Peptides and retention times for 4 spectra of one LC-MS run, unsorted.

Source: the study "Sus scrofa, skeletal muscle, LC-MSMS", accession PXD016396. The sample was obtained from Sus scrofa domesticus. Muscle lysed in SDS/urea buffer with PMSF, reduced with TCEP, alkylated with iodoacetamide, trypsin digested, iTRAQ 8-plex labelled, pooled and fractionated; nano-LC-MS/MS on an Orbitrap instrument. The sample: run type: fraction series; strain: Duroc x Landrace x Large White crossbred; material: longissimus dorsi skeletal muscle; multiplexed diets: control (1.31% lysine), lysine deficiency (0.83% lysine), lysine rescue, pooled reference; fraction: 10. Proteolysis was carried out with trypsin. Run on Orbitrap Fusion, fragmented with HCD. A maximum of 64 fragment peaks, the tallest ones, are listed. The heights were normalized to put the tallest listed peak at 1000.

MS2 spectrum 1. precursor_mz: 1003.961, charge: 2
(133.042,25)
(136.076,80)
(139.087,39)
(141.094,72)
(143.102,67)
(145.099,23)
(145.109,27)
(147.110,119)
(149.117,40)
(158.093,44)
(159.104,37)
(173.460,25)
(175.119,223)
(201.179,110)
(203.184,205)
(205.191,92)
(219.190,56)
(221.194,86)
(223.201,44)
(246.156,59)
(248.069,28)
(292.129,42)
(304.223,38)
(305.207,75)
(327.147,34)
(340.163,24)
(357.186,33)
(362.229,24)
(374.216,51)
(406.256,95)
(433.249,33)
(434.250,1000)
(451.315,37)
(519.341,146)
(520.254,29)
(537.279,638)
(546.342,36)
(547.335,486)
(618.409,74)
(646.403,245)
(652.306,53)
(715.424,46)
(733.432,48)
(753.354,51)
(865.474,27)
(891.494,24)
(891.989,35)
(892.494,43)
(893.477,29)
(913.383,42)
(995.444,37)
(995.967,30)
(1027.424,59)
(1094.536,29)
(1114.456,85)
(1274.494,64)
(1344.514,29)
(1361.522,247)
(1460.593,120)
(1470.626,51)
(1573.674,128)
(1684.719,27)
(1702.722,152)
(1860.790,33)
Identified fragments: 175.119 is y1 | 246.156 is y2 | 374.216 is y3 | 537.279 is y4 | 652.306 is y5 | 753.354 is y6 | 913.383 is y7 | 1027.424 is y8 | 1114.456 is y9 | 1274.494 is y10 | 1361.522 is y11 | 1460.593 is y12 | 1573.674 is y13 | 434.250 is b1 | 547.335 is b2 | 646.403 is b3 | 733.432 is b4 | 893.477 is b5 | 1094.536 is b7 | 158.093 is y1-NH3 | 357.186 is y3-NH3 | 520.254 is y4-NH3 | 1344.514 is y11-NH3 | 715.424 is b4-H2O | 406.256 is a1 | 519.341 is a2 | 618.409 is a3 | 865.474 is a5 | 995.444 is parent-NH3++ | 248.069 is int. SC(cam) | 292.129 is int. YQ | 133.042 is imm(C(cam)) | 136.076 is imm(Y)
Best candidate: (itraq8)-ELVSC(cam)SNC(cam)TDYQAR
Confidence: 99%
Runners-up: none in contention
Elution time: 36.1 minutes

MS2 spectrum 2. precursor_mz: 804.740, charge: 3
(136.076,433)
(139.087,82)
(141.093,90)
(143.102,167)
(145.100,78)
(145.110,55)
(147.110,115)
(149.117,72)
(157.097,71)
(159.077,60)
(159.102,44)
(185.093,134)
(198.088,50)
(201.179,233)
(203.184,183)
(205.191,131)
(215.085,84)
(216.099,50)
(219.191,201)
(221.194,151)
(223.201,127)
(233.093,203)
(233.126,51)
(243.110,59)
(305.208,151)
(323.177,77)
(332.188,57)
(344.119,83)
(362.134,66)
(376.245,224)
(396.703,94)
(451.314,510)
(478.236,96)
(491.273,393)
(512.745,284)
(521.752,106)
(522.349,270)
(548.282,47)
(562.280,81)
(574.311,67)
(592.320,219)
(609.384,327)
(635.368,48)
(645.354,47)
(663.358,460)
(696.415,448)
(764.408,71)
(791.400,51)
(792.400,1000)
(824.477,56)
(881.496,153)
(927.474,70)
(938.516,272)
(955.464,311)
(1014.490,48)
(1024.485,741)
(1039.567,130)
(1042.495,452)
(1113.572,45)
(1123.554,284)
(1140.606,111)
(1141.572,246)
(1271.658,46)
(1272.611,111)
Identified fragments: 451.314 is y1 | 522.349 is y2 | 609.384 is y3 | 696.415 is y4 | 824.477 is y5 | 881.496 is y6 | 938.516 is y7 | 1039.567 is y8 | 1140.606 is y9 | 1271.658 is y10 | 376.245 is b1 | 491.273 is b2 | 592.320 is b3 | 663.358 is b4 | 792.400 is b5 | 955.464 is b6 | 1042.495 is b7 | 1141.572 is b8 | 1272.611 is b9 | 574.311 is b3-H2O | 645.354 is b4-H2O | 1024.485 is b7-H2O | 1123.554 is b8-H2O | 764.408 is a5 | 927.474 is a6 | 1113.572 is a8 | 159.077 is int. TG | 215.085 is int. MT-H2O | 233.093 is int. MT | 243.110 is int. GGQ | 136.076 is imm(Y) | 305.208 is intact tag
Best candidate: (itraq8)-ADTAEYSVMTTGGQSSAK(itraq8)
Confidence: 99%
Runners-up: none in contention
Elution time: 41.0 minutes

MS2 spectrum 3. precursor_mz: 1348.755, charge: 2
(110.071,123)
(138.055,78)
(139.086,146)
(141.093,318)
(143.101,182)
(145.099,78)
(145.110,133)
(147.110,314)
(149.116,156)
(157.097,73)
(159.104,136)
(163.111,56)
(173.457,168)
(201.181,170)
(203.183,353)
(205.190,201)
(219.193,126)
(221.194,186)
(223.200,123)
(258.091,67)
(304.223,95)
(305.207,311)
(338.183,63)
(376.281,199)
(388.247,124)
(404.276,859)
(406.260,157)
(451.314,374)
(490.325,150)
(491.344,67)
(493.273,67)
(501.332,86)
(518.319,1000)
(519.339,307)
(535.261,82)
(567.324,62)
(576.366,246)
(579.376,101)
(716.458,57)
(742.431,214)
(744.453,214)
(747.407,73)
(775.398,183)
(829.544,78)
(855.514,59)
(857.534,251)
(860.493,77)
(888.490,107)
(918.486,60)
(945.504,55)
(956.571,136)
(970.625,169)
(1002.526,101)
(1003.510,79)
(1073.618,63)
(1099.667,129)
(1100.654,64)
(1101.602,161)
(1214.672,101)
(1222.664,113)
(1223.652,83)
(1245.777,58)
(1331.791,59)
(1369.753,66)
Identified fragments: 451.314 is y1 | 579.376 is y2 | 742.431 is y3 | 855.514 is y4 | 956.571 is y5 | 1222.664 is y7 | 1369.753 is y8 | 404.276 is b1 | 518.319 is b2 | 775.398 is b4 | 888.490 is b5 | 945.504 is b6 | 1002.526 is b7 | 1101.602 is b8 | 1214.672 is b9 | 376.281 is a1 | 490.325 is a2 | 747.407 is a4 | 860.493 is a5 | 110.071 is imm(H) | 305.207 is intact tag
Best candidate: (itraq8)-VNPC(cam)IGGVILFHETLYQK(itraq8)
Confidence: 99%
Runners-up: none in contention
Elution time: 62.4 minutes

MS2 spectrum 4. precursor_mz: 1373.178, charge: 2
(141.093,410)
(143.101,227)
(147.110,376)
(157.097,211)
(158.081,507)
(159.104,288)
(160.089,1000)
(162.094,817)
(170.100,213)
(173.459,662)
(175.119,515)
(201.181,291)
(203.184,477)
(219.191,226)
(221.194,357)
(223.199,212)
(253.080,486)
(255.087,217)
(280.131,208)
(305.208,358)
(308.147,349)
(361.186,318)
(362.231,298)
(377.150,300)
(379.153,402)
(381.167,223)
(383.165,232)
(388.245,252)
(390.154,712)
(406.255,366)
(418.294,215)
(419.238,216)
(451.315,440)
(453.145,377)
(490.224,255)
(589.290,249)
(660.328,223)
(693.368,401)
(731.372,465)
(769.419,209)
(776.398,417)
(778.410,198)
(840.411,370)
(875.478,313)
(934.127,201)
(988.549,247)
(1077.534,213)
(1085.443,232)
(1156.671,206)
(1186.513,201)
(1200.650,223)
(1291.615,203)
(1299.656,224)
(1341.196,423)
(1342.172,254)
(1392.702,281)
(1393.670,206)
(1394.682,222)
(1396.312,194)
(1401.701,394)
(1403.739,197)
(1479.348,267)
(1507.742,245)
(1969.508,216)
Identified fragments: 175.119 is y1 | 361.186 is y3 | 490.224 is y4 | 589.290 is y5 | 660.328 is y6 | 731.372 is y7 | 1392.702 is y13 | 1507.742 is y14 | 406.255 is b1 | 693.368 is b4 | 840.411 is b5 | 875.478 is b6-CH4SO
Best candidate: (itraq8)-TASEM(ox)VLADDNFSTIVAAVEEGR
Confidence: 99%
Runners-up: none in contention
Elution time: 67.9 minutes